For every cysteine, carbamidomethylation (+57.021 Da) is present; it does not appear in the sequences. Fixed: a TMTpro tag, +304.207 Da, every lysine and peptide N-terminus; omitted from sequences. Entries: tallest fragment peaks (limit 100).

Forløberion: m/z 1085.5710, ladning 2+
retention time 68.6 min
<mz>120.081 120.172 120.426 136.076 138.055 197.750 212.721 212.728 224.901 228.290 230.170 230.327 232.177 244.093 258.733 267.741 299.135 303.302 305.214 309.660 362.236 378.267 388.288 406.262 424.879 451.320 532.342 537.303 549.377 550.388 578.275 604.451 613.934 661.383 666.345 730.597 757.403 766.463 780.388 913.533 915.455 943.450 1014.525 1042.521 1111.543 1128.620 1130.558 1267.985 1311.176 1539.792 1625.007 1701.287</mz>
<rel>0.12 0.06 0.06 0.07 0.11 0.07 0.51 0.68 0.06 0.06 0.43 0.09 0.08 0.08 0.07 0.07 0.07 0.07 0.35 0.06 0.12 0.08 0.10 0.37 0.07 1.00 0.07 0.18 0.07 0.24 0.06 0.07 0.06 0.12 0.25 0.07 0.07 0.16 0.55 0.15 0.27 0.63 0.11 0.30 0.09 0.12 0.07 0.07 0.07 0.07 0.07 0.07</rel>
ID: TMENYVSQFSEVK (99%)
PTMs: only the fixed ones; Formula: C84[13C]14H154N18[15N]4O30S; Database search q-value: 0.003; Order not shown by the fragments: S7-Q8, S10-E11
Marked peaks:
ion	m/z
y1	451.320
y2	550.388
y4	766.463
y5	913.533
y7	1128.620
b1	406.262
b2	537.303
b3	666.345
b4	780.388
b5	943.450
b6	1042.521
b7-H2O	1111.543
a1	378.267
a5	915.455
a6	1014.525
EN internal	244.093
immonium F	120.081
immonium Y	136.076
intact tag	305.214

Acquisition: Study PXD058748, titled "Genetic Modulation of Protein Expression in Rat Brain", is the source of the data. Species of origin: Rattus norvegicus. Recorded for this sample: material: whole brain. Digestion of the proteins employed trypsin. The instrument was Orbitrap Fusion, and the fragmentation method was HCD.